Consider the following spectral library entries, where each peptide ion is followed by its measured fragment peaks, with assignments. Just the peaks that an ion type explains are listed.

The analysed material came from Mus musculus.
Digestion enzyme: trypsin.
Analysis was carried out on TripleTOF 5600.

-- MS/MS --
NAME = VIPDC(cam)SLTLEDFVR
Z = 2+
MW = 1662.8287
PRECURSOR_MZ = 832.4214
Ion m/z,norm. int.,label
573.236,5.95,PDC(cam)SL internal
665.321,20.84,y5
717.351,6.75,y12-H2O²⁺
726.347,100.00,y12²⁺
778.409,11.76,y6
879.451,23.71,y7
1239.586,8.92,y10
1354.624,8.78,y11
1451.689,38.23,y12
1564.798,8.98,y13
P(correct): 99%